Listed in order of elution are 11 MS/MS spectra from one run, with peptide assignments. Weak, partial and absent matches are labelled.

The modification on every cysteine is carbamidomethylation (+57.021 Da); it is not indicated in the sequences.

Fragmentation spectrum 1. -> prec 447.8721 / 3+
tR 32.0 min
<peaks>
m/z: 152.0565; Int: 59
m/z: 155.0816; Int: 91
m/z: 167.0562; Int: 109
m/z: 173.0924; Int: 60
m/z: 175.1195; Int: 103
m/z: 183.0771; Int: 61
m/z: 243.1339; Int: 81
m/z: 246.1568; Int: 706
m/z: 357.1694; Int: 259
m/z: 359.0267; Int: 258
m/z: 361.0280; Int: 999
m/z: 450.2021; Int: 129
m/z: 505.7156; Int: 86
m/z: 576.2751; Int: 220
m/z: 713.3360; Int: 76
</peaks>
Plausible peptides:
* EALEADHQSDAR (prob. 90%)
Modifications: none
Mass error: -0.9 ppm
Backbone bonds with an ion: 5 of 11
Fragment annotation: 173.0924: a2, 175.1195: y1, 183.0771: b2-H2O, 243.1339: int(LE), 246.1568: y2, 357.1694: y6^2, 450.2021: y8^2, 505.7156: y9-H2O^2, 576.2751: y5, 713.3360: y6

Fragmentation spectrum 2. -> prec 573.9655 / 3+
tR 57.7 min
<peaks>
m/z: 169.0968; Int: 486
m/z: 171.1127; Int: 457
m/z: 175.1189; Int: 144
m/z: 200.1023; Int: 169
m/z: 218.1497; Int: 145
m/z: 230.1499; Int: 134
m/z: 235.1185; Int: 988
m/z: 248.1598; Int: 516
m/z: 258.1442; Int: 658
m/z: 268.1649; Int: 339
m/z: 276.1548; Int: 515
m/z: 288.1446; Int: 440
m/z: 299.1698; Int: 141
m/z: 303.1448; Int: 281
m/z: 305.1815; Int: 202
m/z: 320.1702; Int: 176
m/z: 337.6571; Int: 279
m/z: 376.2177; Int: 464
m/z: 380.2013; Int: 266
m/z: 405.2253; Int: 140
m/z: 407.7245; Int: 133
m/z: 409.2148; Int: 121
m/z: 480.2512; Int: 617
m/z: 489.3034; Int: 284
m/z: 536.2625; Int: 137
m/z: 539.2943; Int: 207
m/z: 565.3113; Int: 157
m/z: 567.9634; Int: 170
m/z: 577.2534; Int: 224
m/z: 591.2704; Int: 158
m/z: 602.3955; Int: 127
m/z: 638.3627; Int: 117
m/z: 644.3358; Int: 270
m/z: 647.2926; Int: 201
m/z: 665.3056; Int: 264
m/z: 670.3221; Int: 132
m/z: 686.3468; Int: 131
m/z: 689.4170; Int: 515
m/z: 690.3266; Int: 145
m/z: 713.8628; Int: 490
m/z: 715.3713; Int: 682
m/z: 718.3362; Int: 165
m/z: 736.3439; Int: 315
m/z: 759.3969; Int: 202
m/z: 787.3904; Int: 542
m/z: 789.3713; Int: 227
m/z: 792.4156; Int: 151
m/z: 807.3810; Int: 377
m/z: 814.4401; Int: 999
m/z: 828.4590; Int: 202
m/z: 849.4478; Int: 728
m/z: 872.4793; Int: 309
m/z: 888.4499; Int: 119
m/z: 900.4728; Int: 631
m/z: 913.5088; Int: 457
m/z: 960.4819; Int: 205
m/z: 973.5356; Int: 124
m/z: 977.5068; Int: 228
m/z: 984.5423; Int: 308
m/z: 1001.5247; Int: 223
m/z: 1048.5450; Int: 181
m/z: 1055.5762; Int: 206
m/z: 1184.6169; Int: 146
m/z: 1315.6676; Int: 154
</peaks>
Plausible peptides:
* HPAVMEAAVVARPDEK (prob. 99%)
Modifications: none
Mass error: -1.6 ppm
Backbone bonds with an ion: 11 of 15
Fragment annotation: 169.0968: int(PA), 171.1127: int(AV), 235.1185: b2, 258.1442: y2-H2O, 268.1649: int(PAV), 276.1548: y2, 288.1446: b3-H2O, 405.2253: b4, 407.7245: y7^2, 536.2625: b5, 567.9634: parent-H2O^3, 644.3358: y5, 647.2926: b6-H2O, 665.3056: b6, 713.8628: b14-H2O^2, 715.3713: y6, 718.3362: b7-H2O, 736.3439: b7, 787.3904: b15^2, 789.3713: b8-H2O, 807.3810: b8, 814.4401: y7, 913.5088: y8, 984.5423: y9, 1055.5762: y10, 1184.6169: y11, 1315.6676: y12

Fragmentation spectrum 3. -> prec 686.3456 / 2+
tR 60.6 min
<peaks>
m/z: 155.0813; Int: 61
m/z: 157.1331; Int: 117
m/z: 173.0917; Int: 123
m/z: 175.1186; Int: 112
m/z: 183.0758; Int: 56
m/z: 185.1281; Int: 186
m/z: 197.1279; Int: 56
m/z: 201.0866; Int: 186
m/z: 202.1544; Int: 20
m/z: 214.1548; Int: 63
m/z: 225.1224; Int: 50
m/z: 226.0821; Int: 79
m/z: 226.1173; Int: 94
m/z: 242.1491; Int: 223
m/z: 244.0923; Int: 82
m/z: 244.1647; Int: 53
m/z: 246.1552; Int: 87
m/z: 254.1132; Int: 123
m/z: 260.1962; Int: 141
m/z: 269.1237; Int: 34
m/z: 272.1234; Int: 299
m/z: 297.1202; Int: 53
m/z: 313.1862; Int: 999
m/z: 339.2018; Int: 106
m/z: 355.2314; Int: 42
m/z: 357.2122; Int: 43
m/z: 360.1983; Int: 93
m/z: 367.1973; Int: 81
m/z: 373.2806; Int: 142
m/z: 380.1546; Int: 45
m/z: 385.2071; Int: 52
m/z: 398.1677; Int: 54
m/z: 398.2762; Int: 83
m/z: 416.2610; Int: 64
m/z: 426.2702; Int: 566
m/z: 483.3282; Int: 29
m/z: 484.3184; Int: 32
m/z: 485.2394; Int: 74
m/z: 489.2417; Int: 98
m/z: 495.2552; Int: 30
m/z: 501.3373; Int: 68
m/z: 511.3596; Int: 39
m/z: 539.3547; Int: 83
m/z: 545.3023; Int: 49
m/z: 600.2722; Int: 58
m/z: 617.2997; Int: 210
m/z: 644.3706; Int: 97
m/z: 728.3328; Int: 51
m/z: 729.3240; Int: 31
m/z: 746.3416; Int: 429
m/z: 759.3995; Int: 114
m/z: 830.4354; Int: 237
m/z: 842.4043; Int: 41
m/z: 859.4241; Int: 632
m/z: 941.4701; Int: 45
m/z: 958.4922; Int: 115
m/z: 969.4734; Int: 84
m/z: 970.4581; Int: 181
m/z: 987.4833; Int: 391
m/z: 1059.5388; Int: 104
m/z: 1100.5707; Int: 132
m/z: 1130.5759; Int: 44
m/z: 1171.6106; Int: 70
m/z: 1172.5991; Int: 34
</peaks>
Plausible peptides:
* EAALQLEQENAR (prob. 99%)
Modifications: none
Mass error: -1.7 ppm
Backbone bonds with an ion: 10 of 11
Fragment annotation: 157.1331: int(AL-CO), 173.0917: a2, 175.1186: y1, 183.0758: b2-H2O, 185.1281: int(AL), 201.0866: b2, 214.1548: int(LQ-CO), 226.0821: int(EN-H2O), 242.1491: int(LQ), 244.0923: int(EN), 246.1552: y2, 254.1132: b3-H2O, 272.1234: b3, 313.1862: int(ALQ), 355.2314: int(LQL), 357.2122: a4, 360.1983: y3, 367.1973: b4-H2O, 385.2071: b4, 426.2702: int(ALQL), 485.2394: y8-H2O^2, 489.2417: y4, 495.2552: b5-H2O, 600.2722: y5-NH3, 617.2997: y5, 728.3328: y6-H2O, 746.3416: y6, 842.4043: y7-NH3, 859.4241: y7, 969.4734: y8-H2O, 970.4581: y8-NH3, 987.4833: y8, 1100.5707: y9, 1171.6106: y10

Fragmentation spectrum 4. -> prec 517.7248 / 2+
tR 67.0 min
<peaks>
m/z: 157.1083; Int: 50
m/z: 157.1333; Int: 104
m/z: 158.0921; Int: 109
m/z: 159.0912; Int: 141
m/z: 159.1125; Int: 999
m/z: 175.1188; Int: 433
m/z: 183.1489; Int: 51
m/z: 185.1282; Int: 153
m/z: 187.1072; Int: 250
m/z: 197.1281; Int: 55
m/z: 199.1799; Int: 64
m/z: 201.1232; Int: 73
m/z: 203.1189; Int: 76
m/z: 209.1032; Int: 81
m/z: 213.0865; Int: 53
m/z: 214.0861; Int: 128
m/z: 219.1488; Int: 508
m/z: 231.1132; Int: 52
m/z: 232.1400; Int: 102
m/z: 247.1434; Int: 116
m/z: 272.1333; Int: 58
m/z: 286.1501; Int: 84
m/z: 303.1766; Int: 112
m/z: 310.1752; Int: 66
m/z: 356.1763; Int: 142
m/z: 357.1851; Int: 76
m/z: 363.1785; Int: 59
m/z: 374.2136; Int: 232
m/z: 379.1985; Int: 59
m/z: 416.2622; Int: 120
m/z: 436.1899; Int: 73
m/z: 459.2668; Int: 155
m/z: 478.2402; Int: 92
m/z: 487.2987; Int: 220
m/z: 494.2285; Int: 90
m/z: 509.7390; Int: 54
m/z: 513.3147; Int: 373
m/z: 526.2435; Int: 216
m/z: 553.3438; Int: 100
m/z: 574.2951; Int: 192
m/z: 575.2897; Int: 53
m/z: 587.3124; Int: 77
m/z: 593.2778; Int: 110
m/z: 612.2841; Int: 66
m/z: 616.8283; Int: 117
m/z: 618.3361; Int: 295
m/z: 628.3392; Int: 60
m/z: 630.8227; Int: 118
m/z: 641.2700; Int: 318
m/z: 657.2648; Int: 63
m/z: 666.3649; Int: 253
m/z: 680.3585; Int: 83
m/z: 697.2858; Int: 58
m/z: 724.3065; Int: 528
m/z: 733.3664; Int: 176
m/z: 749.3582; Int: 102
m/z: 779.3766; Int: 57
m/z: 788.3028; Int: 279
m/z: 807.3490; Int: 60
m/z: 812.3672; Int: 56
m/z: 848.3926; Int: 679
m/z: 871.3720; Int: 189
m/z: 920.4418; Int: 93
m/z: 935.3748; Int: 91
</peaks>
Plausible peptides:
* VFM(+15.99)DYMGR (prob. 99%)
Modifications: oxidation on M3
Mass error: -1.0 ppm
Backbone bonds with an ion: 7 of 7
Fragment annotation: 157.1083: y1-H2O, 158.0921: y1-NH3, 175.1188: y1, 219.1488: a2, 232.1400: y2, 247.1434: b2, 363.1785: y3, 526.2435: y4, 641.2700: y5, 724.3065: y6-CH4SO, 788.3028: y6, 871.3720: y7-CH4SO, 935.3748: y7
Likely also present: SVDDMIAGAR, 2+, precursor 517.75. Ions: 187.1072: b2, 303.1766: y3, 374.2136: y4, 487.2987: y5, 618.3361: y6, 733.3664: y7, 848.3926: y8

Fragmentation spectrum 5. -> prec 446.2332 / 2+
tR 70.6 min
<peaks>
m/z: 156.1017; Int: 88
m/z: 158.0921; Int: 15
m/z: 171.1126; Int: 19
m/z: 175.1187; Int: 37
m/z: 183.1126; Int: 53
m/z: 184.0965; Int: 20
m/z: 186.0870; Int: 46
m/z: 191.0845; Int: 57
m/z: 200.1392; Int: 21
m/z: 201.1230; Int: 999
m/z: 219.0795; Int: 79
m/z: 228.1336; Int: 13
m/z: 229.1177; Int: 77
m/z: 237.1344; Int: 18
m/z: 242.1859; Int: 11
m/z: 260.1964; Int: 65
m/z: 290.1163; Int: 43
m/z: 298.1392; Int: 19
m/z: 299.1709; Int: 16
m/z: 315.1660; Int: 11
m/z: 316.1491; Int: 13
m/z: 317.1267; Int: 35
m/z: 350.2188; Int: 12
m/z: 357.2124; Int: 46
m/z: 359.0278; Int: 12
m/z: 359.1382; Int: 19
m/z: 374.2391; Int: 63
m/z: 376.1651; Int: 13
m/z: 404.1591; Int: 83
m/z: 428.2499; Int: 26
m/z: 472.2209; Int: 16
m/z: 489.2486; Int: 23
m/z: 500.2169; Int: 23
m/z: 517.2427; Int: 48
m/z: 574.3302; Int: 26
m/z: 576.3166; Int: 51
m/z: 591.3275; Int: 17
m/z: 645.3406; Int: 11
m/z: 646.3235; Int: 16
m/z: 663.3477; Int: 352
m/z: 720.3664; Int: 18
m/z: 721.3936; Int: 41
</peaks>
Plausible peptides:
* DISMANLK (prob. 95%)
Modifications: none
Mass error: -1.5 ppm
Backbone bonds with an ion: 4 of 7
Fragment annotation: 158.0921: int(AN-CO), 186.0870: int(AN), 191.0845: int(SM-CO), 200.1392: int(NL-CO), 201.1230: a2, 219.0795: int(SM), 228.1336: int(NL), 229.1177: b2, 242.1859: y2-H2O, 260.1964: y2, 290.1163: int(SMA), 298.1392: b3-H2O, 299.1709: int(ANL), 316.1491: b3, 317.1267: int(MAN), 357.2124: y3-NH3, 374.2391: y3, 404.1591: int(SMAN), 428.2499: y4-NH3, 500.2169: b5-H2O, 576.3166: y5, 645.3406: y6-H2O, 646.3235: y6-NH3, 663.3477: y6

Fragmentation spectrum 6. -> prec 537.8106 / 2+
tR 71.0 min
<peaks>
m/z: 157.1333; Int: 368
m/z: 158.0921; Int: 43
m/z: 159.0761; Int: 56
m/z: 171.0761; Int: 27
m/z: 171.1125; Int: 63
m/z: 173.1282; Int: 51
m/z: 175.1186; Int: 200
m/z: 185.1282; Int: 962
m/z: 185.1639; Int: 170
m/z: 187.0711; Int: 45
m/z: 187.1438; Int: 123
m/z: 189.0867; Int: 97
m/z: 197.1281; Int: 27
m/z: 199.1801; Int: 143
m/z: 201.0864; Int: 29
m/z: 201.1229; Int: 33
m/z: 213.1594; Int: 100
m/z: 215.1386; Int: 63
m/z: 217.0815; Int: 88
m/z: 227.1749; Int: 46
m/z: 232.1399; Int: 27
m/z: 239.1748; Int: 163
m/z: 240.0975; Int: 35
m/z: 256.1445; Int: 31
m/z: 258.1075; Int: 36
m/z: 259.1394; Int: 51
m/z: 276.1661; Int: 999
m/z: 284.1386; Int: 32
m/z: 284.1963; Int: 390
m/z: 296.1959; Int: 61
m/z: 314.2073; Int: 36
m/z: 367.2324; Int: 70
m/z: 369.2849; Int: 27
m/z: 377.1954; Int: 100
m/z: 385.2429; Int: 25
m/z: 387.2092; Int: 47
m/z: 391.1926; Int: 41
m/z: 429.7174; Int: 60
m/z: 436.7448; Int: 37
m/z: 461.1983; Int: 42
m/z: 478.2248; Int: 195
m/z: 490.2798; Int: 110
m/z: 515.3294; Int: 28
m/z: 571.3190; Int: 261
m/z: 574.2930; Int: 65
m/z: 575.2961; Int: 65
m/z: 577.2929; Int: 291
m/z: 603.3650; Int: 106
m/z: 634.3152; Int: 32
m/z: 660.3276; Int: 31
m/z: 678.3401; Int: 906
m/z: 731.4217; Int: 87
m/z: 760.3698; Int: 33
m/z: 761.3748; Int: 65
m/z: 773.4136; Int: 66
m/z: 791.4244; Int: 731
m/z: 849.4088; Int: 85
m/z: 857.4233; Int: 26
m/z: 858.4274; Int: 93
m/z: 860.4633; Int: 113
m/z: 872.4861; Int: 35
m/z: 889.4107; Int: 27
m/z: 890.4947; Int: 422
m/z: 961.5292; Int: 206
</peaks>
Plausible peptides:
* IAVLTVSDTR (prob. 99%)
Modifications: none
Mass error: -1.3 ppm
Backbone bonds with an ion: 9 of 9
Fragment annotation: 157.1333: a2, 158.0921: y1-NH3, 171.1125: int(AV), 173.1282: int(TV-CO), 175.1186: y1, 185.1282: b2, 185.1639: int(VL-CO), 187.1438: int(LT-CO), 197.1281: int(LT-H2O), 201.1229: int(TV), 213.1594: int(VL), 215.1386: int(LT), 259.1394: y2-NH3, 276.1661: y2, 284.1963: b3, 296.1959: int(VLT-H2O), 314.2073: int(VLT), 385.2429: int(AVLT), 387.2092: y7-H2O^2, 391.1926: y3, 436.7448: y8-H2O^2, 461.1983: y4-NH3, 478.2248: y4, 577.2929: y5, 660.3276: y6-H2O, 678.3401: y6, 773.4136: y7-H2O, 791.4244: y7, 872.4861: y8-H2O, 890.4947: y8, 961.5292: y9
Likely also present: SEEQLIAMR, 2+, precursor 538.77. Ions: 217.0815: b2, 377.1954: y3, 490.2798: y4, 603.3650: y5, 731.4217: y6, 860.4633: y7

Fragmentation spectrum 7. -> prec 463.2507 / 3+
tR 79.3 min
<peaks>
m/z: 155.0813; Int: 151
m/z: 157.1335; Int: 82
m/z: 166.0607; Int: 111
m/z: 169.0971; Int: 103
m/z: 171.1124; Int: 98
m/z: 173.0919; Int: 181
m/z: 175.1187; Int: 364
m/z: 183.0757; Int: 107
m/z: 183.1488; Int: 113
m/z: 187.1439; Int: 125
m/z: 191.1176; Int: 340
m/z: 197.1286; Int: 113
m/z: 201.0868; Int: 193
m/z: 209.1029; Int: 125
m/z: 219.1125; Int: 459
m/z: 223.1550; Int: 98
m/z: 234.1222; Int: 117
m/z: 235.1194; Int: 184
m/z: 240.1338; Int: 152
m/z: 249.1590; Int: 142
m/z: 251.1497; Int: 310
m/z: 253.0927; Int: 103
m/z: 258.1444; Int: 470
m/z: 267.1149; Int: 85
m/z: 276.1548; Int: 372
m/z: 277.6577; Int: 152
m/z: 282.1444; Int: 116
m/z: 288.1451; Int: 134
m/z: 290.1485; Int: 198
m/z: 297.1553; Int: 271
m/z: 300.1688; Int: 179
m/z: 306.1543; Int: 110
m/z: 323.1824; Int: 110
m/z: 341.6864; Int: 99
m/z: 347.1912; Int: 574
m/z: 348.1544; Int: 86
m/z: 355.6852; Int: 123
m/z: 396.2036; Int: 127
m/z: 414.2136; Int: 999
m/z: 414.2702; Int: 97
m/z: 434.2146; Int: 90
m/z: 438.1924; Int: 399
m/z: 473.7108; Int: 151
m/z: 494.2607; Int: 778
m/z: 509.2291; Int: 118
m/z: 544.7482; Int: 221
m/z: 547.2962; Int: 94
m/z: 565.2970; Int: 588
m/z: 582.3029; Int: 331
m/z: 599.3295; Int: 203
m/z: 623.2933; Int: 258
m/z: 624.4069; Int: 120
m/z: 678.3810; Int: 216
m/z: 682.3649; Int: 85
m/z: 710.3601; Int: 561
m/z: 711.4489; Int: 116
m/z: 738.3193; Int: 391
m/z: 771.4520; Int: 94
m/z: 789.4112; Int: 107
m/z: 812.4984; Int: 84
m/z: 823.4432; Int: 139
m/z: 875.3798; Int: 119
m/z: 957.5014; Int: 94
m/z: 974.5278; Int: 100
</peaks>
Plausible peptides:
* YLHPAQLAFAEK (prob. 99%)
Modifications: none
Mass error: +0.5 ppm
Backbone bonds with an ion: 7 of 11
Fragment annotation: 169.0971: int(PA), 173.0919: int(AE-CO), 183.0757: int(AE-H2O), 191.1176: int(AF-CO), 201.0868: int(AE), 219.1125: int(AF), 223.1550: int(LH-CO), 235.1194: int(HP), 249.1590: a2, 251.1497: int(LH), 258.1444: y2-H2O, 276.1548: y2, 290.1485: int(AFA), 297.1553: int(PAQ), 306.1543: int(HPA), 347.1912: y3, 348.1544: int(FAE), 355.6852: b6^2, 396.2036: b3-H2O, 414.2136: b3, 434.2146: int(HPAQ), 494.2607: y4, 565.2970: y5, 582.3029: b5, 678.3810: y6, 682.3649: a6, 710.3601: b6, 789.4112: y7-NH3, 823.4432: b7, 957.5014: y9-NH3, 974.5278: y9

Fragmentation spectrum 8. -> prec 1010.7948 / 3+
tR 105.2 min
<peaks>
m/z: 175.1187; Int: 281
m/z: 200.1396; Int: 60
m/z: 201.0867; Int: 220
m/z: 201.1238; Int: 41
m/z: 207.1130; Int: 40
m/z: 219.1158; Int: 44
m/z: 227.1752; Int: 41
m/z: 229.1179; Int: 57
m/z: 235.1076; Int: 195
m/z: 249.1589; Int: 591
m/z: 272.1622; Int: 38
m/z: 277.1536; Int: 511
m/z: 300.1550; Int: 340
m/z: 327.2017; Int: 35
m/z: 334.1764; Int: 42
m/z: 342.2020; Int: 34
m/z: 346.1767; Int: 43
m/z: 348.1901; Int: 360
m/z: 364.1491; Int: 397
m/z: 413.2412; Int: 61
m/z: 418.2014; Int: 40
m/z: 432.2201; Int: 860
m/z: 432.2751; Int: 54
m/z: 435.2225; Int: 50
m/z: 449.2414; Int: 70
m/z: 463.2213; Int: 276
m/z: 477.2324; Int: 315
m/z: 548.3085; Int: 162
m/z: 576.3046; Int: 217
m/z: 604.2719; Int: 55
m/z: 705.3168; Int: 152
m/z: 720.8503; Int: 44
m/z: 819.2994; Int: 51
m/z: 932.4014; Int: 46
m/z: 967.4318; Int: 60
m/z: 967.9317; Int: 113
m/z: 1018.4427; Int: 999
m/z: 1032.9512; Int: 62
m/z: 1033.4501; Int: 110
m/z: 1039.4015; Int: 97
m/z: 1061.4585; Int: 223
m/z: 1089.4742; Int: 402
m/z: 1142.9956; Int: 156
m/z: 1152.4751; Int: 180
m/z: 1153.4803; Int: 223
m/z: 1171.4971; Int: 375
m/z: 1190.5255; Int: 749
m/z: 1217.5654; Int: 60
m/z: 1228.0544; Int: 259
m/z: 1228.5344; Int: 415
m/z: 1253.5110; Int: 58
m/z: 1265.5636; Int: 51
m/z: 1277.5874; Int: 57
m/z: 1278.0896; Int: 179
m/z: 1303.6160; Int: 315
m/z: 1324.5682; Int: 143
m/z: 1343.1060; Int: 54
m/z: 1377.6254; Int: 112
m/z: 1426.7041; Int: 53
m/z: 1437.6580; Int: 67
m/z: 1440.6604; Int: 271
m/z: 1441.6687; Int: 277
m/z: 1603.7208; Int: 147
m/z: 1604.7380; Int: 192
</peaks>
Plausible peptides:
* IYAEVLGYGMSGDAYHITAPSETGDGAER (prob. 99%)
Modifications: none
Mass error: -2.9 ppm
Backbone bonds with an ion: 19 of 28
Fragment annotation: 175.1187: y1, 201.0867: int(AE), 201.1238: int(EV-CO), 207.1130: int(YA-CO), 229.1179: int(EV), 235.1076: int(YA), 249.1589: a2, 277.1536: b2, 300.1550: int(AEV), 334.1764: int(LGY), 342.2020: int(EVL), 348.1901: b3, 364.1491: int(YAE), 413.2412: int(AEVL), 432.2201: y4, 449.2414: a4, 463.2213: int(YAEV), 477.2324: b4, 548.3085: a5, 576.3046: b5, 604.2719: y6, 705.3168: y7, 720.8503: y14^2, 967.4318: y19^2, 967.9317: y19^2 13C, 1018.4427: y10, 1032.9512: y20^2, 1033.4501: y20^2 13C, 1061.4585: y21^2, 1089.4742: y11, 1142.9956: y22^2, 1171.4971: y23^2, 1190.5255: y12, 1228.0544: y24^2, 1277.5874: y25^2, 1303.6160: y13, 1377.6254: y27^2, 1440.6604: y14, 1441.6687: y14 13C, 1603.7208: y15

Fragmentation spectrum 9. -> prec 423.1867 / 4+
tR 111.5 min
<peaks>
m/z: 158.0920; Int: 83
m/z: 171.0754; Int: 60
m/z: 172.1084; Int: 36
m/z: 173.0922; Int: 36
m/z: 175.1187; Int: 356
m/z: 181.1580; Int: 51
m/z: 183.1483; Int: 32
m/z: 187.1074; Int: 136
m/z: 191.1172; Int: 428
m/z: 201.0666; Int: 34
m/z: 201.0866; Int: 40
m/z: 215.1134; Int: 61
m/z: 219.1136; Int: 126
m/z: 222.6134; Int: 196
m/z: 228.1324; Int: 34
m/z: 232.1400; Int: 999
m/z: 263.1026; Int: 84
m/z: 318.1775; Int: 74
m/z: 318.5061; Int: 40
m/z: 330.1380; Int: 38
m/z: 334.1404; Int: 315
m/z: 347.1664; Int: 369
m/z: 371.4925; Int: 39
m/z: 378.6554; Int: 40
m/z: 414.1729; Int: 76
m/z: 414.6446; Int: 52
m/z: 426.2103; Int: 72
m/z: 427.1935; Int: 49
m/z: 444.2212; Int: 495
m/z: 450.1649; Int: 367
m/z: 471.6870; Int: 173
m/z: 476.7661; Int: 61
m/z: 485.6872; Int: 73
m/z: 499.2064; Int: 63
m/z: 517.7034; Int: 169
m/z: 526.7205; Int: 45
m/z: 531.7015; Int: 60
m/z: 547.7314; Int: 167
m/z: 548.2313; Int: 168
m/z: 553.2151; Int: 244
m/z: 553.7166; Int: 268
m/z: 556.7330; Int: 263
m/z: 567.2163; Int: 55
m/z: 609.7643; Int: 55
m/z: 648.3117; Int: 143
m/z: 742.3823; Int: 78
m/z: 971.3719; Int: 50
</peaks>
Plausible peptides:
* RSAEDDHTAGCSDLR (prob. 60%)
* other (prob. 40%)
Fragment annotation: 158.0920: b3^2, 175.1187: y1, 222.6134: b4^2, 426.2103: b4-H2O, 427.1935: b4-NH3, 444.2212: b4

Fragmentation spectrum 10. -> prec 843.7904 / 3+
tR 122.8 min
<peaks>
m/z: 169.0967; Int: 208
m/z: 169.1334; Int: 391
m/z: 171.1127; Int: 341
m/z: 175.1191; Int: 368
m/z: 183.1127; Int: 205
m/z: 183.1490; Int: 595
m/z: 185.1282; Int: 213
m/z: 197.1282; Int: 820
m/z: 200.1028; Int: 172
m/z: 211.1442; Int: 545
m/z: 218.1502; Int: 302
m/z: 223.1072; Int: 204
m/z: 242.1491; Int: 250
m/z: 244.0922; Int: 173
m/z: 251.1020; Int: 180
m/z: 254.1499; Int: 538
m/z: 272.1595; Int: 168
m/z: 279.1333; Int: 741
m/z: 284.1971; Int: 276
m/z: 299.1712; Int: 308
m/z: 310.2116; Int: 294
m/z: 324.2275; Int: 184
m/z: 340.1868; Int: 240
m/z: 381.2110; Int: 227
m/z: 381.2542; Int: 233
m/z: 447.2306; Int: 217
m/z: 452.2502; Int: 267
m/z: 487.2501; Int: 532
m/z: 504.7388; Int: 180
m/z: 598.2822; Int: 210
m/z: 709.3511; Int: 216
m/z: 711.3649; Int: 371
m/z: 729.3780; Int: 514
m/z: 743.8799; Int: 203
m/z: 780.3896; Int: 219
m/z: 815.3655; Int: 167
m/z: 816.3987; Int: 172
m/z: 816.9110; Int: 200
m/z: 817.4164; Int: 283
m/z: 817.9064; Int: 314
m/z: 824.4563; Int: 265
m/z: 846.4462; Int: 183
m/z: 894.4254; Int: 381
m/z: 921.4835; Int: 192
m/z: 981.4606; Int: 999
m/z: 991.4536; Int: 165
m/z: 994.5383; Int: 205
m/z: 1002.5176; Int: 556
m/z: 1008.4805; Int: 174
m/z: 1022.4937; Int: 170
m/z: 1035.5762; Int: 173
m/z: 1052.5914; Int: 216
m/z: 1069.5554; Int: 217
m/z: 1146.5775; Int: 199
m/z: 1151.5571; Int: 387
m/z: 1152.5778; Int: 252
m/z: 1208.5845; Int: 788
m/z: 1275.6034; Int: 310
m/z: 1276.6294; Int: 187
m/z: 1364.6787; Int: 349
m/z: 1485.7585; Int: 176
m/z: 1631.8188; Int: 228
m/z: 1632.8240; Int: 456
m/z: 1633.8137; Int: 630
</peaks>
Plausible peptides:
* LSALTDGAIPLIGVGGISNAEQAYAK (prob. 99%)
Modifications: none
Mass error: +0.3 ppm
Backbone bonds with an ion: 13 of 25
Fragment annotation: 183.1127: b2-H2O, 218.1502: y2, 242.1491: int(GAI), 244.0922: int(DGA), 254.1499: b3-H2O, 272.1595: b3, 284.1971: int(LIG), 324.2275: int(IPL), 381.2110: y3, 452.2502: y4, 709.3511: y6, 711.3649: b8-H2O, 729.3780: b8, 780.3896: y7, 824.4563: b9-H2O, 894.4254: y8, 981.4606: y9, 1052.5914: b11, 1151.5571: y11, 1208.5845: y12, 1364.6787: y14

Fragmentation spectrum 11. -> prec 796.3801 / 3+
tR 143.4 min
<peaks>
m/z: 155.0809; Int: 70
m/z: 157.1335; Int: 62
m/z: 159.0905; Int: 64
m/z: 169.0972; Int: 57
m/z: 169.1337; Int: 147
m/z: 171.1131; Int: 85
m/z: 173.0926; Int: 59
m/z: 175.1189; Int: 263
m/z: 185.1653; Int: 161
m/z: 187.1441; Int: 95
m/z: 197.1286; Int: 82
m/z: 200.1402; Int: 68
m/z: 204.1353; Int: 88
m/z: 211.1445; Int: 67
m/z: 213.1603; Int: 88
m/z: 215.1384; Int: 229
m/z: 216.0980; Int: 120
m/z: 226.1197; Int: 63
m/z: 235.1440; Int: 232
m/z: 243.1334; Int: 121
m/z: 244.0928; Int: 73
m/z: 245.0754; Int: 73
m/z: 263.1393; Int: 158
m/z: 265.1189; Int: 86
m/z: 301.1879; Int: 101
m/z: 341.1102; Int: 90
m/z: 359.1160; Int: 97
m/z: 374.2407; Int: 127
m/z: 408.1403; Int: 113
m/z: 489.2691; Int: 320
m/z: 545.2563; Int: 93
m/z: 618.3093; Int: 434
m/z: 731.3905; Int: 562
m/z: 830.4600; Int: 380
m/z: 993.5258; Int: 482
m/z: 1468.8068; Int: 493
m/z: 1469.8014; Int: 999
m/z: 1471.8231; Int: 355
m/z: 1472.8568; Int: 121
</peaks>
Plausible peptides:
* YEDMGVATLEDGIYVLEDNLK (prob. 90%)
Modifications: none
Mass error: -2.7 ppm
Backbone bonds with an ion: 7 of 20
Fragment annotation: 265.1189: a2, 374.2407: y3, 408.1403: b3, 489.2691: y4, 618.3093: y5, 731.3905: y6, 830.4600: y7, 993.5258: y8

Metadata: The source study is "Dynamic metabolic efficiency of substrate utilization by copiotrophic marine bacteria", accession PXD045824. Species in the dataset: Alteromonas macleodii and Ruegeria pomeroyi DSS-3. Conditions of this sample: strain: DSS-3; material: cells; medium: acetate. Proteins were digested with trypsin. Instrument = Orbitrap Fusion.